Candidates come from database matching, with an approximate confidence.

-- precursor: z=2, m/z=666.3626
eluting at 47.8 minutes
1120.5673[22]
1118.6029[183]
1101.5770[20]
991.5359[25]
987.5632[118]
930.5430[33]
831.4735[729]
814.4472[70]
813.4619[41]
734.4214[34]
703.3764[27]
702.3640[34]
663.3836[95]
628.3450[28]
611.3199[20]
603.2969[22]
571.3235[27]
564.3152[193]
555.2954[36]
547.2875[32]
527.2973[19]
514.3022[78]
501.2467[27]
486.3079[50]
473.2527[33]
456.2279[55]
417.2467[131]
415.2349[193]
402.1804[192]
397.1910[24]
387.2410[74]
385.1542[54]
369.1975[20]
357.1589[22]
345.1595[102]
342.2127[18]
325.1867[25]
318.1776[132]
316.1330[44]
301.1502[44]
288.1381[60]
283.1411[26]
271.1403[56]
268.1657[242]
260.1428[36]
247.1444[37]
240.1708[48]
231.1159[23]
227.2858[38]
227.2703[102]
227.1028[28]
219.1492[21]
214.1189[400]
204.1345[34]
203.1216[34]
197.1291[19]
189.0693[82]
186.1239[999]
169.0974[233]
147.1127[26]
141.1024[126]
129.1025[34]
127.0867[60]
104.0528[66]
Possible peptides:
  NVMGVPAVFVNGK	high
Mods: none | Chemical formula: C60H98N16O16S | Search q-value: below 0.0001 | Order taken from the database: N1-V2
Explained peaks:
m/z 147.1127: y1 +K
m/z 204.1345: y2 +G
m/z 318.1776: y3 +N
m/z 417.2467: y4 +V
m/z 564.3152: y5 +F
m/z 663.3836: y6 +V
m/z 734.4214: y7 +A
m/z 831.4735: y8 +P
m/z 930.5430: y9 +V
m/z 987.5632: y10 +G
m/z 1118.6029: y11 +M
m/z 214.1189: b2 +NV
m/z 345.1595: b3 +M
m/z 402.1804: b4 +G
m/z 501.2467: b5 +V
m/z 129.1025: y1-H2O
m/z 301.1502: y3-NH3
m/z 547.2875: y5-NH3
m/z 814.4472: y8-NH3
m/z 1101.5770: y11-NH3
m/z 385.1542: b4-NH3
m/z 186.1239: a2
m/z 473.2527: a5
m/z 141.1024: internal PA-CO
m/z 169.0974: internal PA
m/z 189.0693: internal MG
m/z 197.1291: internal VP
m/z 203.1216: internal VM-CO
m/z 219.1492: internal VF-CO
m/z 231.1159: internal VM
m/z 247.1444: internal VF
m/z 268.1657: internal VPA
m/z 271.1403: internal VNG
m/z 288.1381: internal VMG
m/z 325.1867: internal GVPA
m/z 415.2349: internal PAVF
m/z 514.3022: internal PAVFV
m/z 628.3450: internal PAVFVN
m/z 104.0528: imm(M)

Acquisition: Proteolysis: trypsin. The technique used to fragment the peptides was HCD.